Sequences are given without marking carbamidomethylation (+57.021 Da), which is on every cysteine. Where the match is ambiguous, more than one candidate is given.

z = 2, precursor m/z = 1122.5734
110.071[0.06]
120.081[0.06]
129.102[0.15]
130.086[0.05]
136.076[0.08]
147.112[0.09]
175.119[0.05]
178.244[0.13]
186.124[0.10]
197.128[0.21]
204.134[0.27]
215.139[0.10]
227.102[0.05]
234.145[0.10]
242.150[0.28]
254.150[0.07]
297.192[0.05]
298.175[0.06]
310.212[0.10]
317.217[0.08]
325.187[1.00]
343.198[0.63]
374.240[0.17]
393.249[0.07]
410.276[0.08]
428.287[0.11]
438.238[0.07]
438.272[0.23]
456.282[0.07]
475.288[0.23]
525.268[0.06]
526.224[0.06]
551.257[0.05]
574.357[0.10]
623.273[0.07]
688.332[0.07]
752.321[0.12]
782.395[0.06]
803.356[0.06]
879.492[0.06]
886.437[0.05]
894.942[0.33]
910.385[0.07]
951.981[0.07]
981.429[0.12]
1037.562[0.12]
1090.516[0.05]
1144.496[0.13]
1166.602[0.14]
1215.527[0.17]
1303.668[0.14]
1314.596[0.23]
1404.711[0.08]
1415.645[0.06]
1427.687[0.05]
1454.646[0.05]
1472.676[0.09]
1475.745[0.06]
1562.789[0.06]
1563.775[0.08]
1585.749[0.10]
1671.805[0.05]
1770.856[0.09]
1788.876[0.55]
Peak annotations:
b4-H2O	325.187
b4	343.198
y18	1788.876
y18(2+)	894.942
b3	242.150
y2	204.134
y5	475.288
b5-H2O	438.272
internal LT-H2O	197.128
y4	374.240
y1-H2O	129.102
y12	1166.602
y13	1303.668
y11	1037.562
a5	428.287
internal LT	215.139
y2-H2O	186.124
y6	574.357
y18-H2O	1770.856
y1	147.112
imm. Y	136.076
y14	1404.711
y3	317.217
b5	456.282
internal PESATH	623.273
y16	1562.789
imm. H	110.071
y15	1475.745
y9	879.492
internal PE	227.102
y1-NH3	130.086
Likeliest peptide: GALTIPESATHEGTAYAVTGIGK (75%); alternatively GTLAIPESATHEGTAYAVTGIGK (25%)
Another sequence also explains some of the peaks.

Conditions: The material is from Prevotella intermedia ATCC 25611 = DSM 20706. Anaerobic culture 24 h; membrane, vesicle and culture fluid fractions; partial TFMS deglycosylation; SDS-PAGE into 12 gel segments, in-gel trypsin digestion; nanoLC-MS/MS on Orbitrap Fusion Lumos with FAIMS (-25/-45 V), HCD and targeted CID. Sample details: strain: ATCC 25611; medium: brain-heart infusion and tryptic soy broth with hemin, vitamin K and cysteine; time: 24 h growth. Protein digestion was performed with trypsin. The data come from Orbitrap Fusion Lumos.